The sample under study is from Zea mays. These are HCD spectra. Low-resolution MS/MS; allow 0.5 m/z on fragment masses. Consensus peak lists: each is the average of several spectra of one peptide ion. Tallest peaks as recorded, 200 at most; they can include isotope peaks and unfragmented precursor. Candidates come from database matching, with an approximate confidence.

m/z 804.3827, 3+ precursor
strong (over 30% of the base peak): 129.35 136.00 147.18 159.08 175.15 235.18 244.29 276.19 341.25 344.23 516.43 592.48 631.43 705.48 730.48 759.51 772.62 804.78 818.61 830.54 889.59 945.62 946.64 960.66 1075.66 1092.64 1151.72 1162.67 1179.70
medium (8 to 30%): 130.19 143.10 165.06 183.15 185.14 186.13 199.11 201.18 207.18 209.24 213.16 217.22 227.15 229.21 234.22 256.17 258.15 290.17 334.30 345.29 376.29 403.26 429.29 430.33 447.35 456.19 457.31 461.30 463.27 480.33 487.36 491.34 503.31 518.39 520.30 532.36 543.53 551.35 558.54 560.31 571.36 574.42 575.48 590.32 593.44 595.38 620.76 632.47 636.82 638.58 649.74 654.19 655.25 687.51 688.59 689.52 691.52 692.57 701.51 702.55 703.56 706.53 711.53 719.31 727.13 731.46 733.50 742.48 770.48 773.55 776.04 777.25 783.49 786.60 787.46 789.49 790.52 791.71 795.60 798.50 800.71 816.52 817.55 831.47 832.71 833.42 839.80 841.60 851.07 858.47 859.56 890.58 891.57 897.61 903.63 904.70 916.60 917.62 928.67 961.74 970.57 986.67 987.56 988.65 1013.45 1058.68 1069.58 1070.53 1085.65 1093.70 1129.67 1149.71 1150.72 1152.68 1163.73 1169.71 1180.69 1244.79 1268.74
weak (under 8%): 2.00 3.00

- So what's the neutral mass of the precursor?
  First m/z − 1.00728, then × 3: 2410.126 Da.

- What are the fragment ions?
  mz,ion
175.15,y1
290.17,y2
403.26,y3
516.43,y4
759.51,y6
830.54,y7
945.62,y8
1092.64,y9
1179.70,y10
590.32,y10^2+
841.60,y14^2+
1149.71,y19^2+
730.48,b6
1085.65,b9
543.53,b9^2+
791.71,b13^2+
742.48,y6-NH3
631.43,y5 or b5
159.08,immonium W
731.46,b6 isotope
831.47,y7 isotope
946.64,y8 isotope
1093.70,y9 isotope
1180.69,y10 isotope

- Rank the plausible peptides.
  * IPWPHVPEEM[Oxidation]SFDAQDLIDR (high)